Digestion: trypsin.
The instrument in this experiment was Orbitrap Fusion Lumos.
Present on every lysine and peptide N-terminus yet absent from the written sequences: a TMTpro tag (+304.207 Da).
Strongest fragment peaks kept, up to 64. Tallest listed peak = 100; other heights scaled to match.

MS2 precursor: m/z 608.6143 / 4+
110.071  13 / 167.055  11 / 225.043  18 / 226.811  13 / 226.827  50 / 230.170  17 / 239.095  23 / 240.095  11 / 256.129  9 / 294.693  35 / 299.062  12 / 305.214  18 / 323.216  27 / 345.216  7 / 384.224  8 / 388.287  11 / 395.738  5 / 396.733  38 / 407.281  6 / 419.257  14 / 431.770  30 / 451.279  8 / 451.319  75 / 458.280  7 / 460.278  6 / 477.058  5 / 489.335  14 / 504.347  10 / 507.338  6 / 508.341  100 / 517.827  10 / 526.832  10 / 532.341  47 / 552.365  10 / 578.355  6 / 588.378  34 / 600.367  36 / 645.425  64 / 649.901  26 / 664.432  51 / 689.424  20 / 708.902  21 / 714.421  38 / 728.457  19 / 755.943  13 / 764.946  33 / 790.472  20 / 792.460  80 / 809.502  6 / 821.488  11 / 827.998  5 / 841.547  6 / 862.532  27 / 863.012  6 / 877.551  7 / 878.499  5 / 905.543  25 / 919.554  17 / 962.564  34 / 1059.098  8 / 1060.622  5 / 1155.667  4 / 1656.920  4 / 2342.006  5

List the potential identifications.
IDKSFVETLTTHK [99%]

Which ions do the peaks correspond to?
y1 +K = 451.32, y2 +H = 588.38, y2 2+ = 294.69, y3 +T = 689.42, y3 2+ = 345.22, y4 +T = 790.47, y4 2+ = 395.74, b4 2+ = 526.83, b5 2+ +F = 600.37, b6 2+ +V = 649.90, b7 2+ +E = 714.42, b8 2+ +T = 764.95, b9 2+ +L = 821.49, b4-H2O 2+ = 517.83, b8-H2O 2+ = 755.94, b10-H2O 2+ = 863.01, immonium H = 110.07, whole tag = 305.21
Apparently also in the isolation window: NILM(+15.99)IGPTGVGK (3+), giving y2 = 508.34, b2 = 532.34, b3 = 645.43, y4 = 664.43, b4 = 792.46, y6 = 862.53, b5 = 905.54, y7 = 919.55, b6 = 962.56